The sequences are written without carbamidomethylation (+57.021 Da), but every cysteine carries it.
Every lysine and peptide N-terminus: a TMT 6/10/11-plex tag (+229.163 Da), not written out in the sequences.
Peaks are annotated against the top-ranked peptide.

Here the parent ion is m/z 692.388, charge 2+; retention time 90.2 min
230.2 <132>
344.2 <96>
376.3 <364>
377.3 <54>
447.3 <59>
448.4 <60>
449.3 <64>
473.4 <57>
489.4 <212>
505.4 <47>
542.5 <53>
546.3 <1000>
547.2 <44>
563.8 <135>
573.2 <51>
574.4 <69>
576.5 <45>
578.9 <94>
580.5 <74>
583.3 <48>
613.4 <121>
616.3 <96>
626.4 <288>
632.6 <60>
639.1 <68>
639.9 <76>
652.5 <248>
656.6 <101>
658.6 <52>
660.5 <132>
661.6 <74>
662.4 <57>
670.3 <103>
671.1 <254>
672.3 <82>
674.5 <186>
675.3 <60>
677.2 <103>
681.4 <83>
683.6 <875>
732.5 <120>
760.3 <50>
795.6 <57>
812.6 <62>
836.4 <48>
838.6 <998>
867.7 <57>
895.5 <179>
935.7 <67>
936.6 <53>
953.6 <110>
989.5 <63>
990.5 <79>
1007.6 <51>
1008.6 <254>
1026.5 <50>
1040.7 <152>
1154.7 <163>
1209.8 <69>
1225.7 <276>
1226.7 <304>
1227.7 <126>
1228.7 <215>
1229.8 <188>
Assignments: y1 (376.3), y2 (489.4), y3 (652.5), y4 (838.6), y5 (953.6), y6 (1040.7), b1 (344.2), b3 (546.3), b4 (732.5), b5 (895.5), b6 (1008.6), y5-H2O (935.7), b6-H2O (990.5), prec-H2O^2 (683.6), y1 isotope (377.3), b3 isotope (547.2)
Putative peptide: NSDWYLK
ID confidence: 0.99
Modified residues: only the fixed ones
Calculated mass: 1382.7600 Da
Bond coverage: 6 of 6
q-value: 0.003
Species: Homo sapiens
Cleavage: one end was not made by the enzyme
Order not shown by the fragments: none

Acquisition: Sample: Homo sapiens. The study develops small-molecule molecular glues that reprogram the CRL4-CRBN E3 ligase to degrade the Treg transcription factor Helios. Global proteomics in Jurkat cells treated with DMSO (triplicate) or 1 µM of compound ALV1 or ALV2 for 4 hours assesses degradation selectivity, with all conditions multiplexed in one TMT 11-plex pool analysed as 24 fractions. Conditions of this sample: run type: fraction series; strain: Jurkat; material: cells; health: T-cell acute lymphoblastic leukemia cell line; time: 4 hours; tmt channels: vehicle (DMSO) x3, ALV1 1 µM, ALV2 1 µM; fraction: 17. Proteolysis was carried out with trypsin. Fragmentation: CID; instrument: Orbitrap Fusion Lumos. Fragment m/z values are accurate only to about 0.5.